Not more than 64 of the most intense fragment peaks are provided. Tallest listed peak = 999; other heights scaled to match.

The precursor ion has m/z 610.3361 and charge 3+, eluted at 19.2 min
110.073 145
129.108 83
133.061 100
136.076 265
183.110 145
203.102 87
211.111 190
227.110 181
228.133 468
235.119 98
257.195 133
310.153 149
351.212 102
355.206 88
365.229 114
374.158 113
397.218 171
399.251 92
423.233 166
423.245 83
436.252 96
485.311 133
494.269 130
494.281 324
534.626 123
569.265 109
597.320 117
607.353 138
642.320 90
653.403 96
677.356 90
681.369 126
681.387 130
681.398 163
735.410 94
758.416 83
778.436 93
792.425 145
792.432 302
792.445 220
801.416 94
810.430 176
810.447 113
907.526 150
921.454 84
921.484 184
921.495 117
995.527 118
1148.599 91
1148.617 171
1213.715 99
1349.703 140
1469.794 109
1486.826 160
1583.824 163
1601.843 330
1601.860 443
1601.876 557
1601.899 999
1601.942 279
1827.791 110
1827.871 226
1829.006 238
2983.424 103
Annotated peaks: 110.073 (immonium H), 228.133 (b2), 235.119 (y2-H2O), 310.153 (y3), 423.233 (y4), 494.269 (y5), 534.626 (y16^3+), 607.353 (y6), 681.387 (b6), 735.410 (y8), 792.425 (y16-H2O^2+), 792.432 (y9), 1148.599 (y12), 1601.860 (y16)
Candidates:
1. LNPEKVNIEGGAIALGHP [confident]
PTMs: none | Precursor error: +1.2 ppm | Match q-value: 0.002 | Protein match: Acetyl-CoA acetyltransferase, cytosolic (ACAT2, Q9BWD1) | Location: 337-354

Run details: Organism(s): Homo sapiens. The peptides were not produced by a protease digestion step. Data acquired on TripleTOF 5600.